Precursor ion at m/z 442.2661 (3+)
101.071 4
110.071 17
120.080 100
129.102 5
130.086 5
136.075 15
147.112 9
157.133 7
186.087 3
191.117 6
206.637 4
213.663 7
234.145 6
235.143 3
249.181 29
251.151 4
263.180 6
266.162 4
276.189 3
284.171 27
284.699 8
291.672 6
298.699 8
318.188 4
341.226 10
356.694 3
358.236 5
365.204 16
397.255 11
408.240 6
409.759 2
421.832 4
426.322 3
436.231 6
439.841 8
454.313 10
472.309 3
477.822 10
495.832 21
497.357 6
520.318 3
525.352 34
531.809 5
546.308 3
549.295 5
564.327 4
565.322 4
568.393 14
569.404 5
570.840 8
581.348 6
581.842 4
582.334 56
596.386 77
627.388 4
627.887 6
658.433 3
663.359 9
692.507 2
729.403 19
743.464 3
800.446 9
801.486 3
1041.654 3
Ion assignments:
m/z 147.112: y1
m/z 284.171: y2
m/z 397.255: y3
m/z 582.334: y5
m/z 291.672: y5^2+
m/z 729.403: y6
m/z 365.204: y6^2+
m/z 800.446: y7
m/z 570.840: y10^2+
m/z 627.388: y11^2+
m/z 341.226: b3
m/z 454.313: b4
m/z 525.352: b5
m/z 263.180: b5^2+
m/z 596.386: b6
m/z 298.699: b6^2+
m/z 743.464: b7
m/z 129.102: y1-H2O
m/z 130.086: y1-NH3
m/z 266.162: y2-H2O
m/z 356.694: y6-NH3^2+
m/z 157.133: a2
m/z 497.357: a5
m/z 568.393: a6
m/z 186.087: int. GQ
m/z 251.151: int. LH
m/z 436.231: int. GQLH
m/z 101.071: immonium Q
m/z 110.071: immonium H
m/z 120.080: immonium F
m/z 627.887: y11^2+ isotope
Matches:
* ALRLAAFGQLHK: almost certain, 99%
PTMs: none
Precursor mass error: -0.8 ppm
Intensity explained: 71%
Protein's organism: Homo sapiens
Neutral mass: 1323.776 Da
Order not fixed by the main ion series: G8-Q9

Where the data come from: Derived from Homo sapiens. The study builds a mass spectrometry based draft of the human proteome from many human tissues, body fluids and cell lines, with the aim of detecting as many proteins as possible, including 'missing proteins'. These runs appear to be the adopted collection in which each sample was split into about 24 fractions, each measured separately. The method of fragmentation was HCD.